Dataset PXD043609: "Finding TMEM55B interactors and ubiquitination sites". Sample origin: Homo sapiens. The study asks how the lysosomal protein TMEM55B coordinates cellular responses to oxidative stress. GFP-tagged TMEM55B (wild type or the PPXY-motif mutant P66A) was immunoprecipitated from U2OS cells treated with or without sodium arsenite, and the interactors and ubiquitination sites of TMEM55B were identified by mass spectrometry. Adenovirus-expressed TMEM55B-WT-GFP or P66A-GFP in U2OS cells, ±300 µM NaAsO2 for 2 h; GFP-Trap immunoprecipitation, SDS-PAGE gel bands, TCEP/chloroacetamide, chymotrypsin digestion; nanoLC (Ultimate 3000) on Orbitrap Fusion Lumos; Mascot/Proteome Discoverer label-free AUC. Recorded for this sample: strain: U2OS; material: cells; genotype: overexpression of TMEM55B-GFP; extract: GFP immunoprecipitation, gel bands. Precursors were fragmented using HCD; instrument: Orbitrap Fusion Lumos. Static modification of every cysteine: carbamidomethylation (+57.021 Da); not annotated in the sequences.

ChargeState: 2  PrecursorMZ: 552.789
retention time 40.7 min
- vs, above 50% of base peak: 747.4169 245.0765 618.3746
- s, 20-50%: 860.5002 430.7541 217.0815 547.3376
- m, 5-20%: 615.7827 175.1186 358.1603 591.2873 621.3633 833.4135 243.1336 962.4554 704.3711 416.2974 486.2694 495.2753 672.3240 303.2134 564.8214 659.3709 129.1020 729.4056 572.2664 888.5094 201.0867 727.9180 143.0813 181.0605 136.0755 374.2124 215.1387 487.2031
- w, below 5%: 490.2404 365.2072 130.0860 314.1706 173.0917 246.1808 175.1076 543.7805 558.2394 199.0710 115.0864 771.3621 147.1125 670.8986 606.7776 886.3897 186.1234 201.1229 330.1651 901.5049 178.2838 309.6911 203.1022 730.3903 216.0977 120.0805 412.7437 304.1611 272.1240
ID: DEIEAMIKR
Chance of being right: 99%
Modified residues: none
Molecular formula: C46H81N13O16S
Calculated mass: 1103.5645 Da
Explained intensity: 71%
From protein: Protein mono-ADP-ribosyltransferase PARP14 (PARP14, Q460N5)
Protein positions: 1509-1517
Protein's organism: Homo sapiens
Order not shown by the fragments: none
Labelled peaks: 175.1186 -> y1; 303.2134 -> y2; 416.2974 -> y3; 547.3376 -> y4; 618.3746 -> y5; 309.6911 -> y5 2+; 747.4169 -> y6; 374.2124 -> y6 2+; 860.5002 -> y7; 430.7541 -> y7 2+; 495.2753 -> y8 2+; 245.0765 -> b2; 358.1603 -> b3; 487.2031 -> b4; 558.2394 -> b5; 729.4056 -> y6-H2O; 730.3903 -> y6-NH3; 365.2072 -> y6-H2O 2+; 486.2694 -> y8-H2O 2+; 217.0815 -> a2; 330.1651 -> a3; 543.7805 -> p-H2O 2+; 173.0917 -> int(EA-CO); 201.0867 -> int(EA); 215.1387 -> int(EI-CO); 243.1336 -> int(EI); 314.1706 -> int(IEA)